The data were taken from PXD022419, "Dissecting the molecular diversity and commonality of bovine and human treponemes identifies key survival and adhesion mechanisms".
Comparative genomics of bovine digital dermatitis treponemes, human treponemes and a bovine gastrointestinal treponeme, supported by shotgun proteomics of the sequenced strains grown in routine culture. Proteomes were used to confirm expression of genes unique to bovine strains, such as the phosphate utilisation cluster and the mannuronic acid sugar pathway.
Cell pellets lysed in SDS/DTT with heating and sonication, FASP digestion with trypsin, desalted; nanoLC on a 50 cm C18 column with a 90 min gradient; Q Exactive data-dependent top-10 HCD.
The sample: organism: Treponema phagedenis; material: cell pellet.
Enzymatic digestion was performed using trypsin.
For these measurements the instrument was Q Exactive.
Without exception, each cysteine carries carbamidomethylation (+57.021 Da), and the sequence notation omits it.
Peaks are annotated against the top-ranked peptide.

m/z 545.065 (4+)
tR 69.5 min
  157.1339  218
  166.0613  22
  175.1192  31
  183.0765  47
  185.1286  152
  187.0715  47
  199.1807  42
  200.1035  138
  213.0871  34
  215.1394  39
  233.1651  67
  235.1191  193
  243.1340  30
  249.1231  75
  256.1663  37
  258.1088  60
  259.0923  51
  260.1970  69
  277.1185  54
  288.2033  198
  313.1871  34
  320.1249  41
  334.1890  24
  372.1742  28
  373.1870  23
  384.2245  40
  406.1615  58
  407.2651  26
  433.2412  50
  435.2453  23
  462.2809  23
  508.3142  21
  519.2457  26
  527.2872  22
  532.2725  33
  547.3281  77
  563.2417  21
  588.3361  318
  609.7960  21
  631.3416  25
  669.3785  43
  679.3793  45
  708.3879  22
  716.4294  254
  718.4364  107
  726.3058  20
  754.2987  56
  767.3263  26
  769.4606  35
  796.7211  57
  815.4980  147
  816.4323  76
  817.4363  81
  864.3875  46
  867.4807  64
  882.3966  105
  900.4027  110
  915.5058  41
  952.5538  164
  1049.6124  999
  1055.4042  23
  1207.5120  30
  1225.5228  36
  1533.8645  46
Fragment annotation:
- a2, 157.1339
- b2, 185.1286
- int. AQ, 200.1035
- int. EL-CO, 215.1394
- int. PH, 235.1191
- int. EL, 243.1340
- int. FE-CO, 249.1231
- b3, 256.1663
- int. EE, 259.0923
- int. FE, 277.1185
- int. LAQ, 313.1871
- int. PHV, 334.1890
- int. EEL, 372.1742
- b4, 384.2245
- int. FEE, 406.1615
- int. PHVK, 462.2809
- int. LFEE, 519.2457
- y6, 588.3361
- y7, 716.4294
- y8, 815.4980
- y9, 952.5538
- y10, 1049.6124
- y14, 1533.8645
Likeliest peptide: ALAQLFEELIPHVKPGVSTK (0.90)
PTMs: none; Formula: C101H165N25O28; Matched intensity: 61%; Bond coverage: 9 of 19; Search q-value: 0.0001; Measured neutral mass: 2176.231 Da